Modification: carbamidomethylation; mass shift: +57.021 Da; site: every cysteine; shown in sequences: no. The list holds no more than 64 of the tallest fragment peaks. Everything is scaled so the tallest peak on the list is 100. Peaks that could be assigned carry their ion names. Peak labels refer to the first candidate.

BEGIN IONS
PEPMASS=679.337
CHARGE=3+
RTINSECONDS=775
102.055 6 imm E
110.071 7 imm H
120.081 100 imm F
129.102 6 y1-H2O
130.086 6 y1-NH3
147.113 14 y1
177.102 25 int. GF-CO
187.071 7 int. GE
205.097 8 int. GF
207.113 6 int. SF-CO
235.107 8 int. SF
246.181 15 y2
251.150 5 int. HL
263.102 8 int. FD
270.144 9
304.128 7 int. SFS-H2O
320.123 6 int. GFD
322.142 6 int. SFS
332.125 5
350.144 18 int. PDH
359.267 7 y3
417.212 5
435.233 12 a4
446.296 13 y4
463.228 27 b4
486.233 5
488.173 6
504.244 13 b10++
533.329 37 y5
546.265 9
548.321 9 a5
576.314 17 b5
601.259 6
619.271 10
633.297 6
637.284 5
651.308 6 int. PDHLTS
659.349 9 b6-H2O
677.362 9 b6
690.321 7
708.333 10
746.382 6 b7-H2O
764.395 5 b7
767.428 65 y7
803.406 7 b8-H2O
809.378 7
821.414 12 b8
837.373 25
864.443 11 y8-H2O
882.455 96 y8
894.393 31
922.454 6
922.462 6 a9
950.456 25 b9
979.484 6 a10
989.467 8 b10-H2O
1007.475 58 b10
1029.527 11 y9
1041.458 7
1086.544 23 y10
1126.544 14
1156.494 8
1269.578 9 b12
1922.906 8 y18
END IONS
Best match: IPDHLTSGEGFDSFSSLVK, confident, 99%
PTMs: none
Calculated monoisotopic mass: 2034.9898 Da
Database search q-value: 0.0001
Stretches of unproven order: P2-H4, S13-F14

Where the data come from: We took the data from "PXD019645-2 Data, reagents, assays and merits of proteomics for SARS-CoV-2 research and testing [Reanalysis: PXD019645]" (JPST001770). Proteins were digested with trypsin. Run on Orbitrap Fusion Lumos.